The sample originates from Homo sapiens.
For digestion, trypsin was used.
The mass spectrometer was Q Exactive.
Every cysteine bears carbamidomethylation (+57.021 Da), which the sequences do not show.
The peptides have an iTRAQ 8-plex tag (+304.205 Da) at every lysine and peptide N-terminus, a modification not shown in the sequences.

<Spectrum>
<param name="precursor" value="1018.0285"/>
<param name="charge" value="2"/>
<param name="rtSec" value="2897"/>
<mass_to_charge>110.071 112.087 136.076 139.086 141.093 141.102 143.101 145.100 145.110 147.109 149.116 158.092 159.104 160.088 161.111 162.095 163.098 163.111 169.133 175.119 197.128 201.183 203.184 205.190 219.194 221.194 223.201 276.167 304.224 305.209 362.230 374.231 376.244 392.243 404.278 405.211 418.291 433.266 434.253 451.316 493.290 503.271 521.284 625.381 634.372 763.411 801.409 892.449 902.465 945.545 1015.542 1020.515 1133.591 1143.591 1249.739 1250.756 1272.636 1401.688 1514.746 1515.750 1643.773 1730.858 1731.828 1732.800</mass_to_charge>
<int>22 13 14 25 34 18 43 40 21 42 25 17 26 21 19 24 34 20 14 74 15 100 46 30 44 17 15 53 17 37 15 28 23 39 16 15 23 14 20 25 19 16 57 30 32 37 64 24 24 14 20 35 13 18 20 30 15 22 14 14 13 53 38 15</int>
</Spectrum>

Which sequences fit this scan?
SELEEQLTPVAEETR, secure

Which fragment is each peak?
175.119 y1, 276.167 y2, 405.211 y3, 801.409 y7, 902.465 y8, 1015.542 y9, 1143.591 y10, 1272.636 y11, 1401.688 y12, 1514.746 y13, 392.243 b1, 521.284 b2, 634.372 b3, 763.411 b4, 892.449 b5, 1020.515 b6, 1133.591 b7, 158.092 y1-NH3, 503.271 b2-H2O, 493.290 a2, 112.087 imm. R-NH3, 1515.750 y13 13C

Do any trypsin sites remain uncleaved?
Missed cleavages: none.

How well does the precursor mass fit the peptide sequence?
The calculated m/z comes out at 1018.0285, for an error of 0.0 ppm.